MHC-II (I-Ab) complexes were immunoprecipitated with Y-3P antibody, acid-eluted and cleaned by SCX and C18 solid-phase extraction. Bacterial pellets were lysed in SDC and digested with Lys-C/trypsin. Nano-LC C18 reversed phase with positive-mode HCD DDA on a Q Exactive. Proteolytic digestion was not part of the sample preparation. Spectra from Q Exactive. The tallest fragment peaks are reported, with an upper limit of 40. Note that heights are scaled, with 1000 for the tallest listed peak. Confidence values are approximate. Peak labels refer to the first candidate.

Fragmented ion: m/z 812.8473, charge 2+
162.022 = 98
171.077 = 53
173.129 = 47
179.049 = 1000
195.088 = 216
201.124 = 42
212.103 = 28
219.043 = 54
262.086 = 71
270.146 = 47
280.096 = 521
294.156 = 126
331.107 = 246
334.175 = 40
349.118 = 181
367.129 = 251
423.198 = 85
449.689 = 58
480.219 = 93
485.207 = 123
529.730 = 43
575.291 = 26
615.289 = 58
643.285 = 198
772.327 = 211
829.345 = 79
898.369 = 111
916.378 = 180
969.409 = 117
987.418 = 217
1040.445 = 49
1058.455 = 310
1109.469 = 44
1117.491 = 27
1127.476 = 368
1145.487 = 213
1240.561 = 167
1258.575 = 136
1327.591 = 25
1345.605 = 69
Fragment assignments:
179.049: y1 +C[+57.0215]
280.096: y2 +T
367.129: y3 +S
195.088: b2 +GH
294.156: b3 +V
423.198: b4 +E
480.219: b5 +G
643.285: b6 +Y
772.327: b7 +E
829.345: b8 +G
916.378: b9 +S
987.418: b10 +A
1058.455: b11 +A
529.730: b11^2
1145.487: b12 +S
1258.575: b13 +I
1345.605: b14 +S
262.086: y2-18
349.118: y3-18
898.369: b9-18
449.689: b9-18^2
969.409: b10-18
485.207: b10-18^2
1040.445: b11-18
1127.476: b12-18
1240.561: b13-18
1327.591: b14-18
615.289: a6
1117.491: a12
173.129: internal SI-28
201.124: internal SI
Top candidate: GHVEGYEGSAASISTC[+57.0215]
Confidence: confident, 99%
Mods: carbamidomethylation on C16
Elemental formula: C66H101N19O27S
Explained intensity: 89%
Backbone bonds with an ion: 14 of 15
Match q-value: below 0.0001
Protein match: Disintegrin and metalloproteinase domain-containing protein 8 (Adam8, Q05910)
Residues: 107-122
Residues the ladder does not order: G1-H2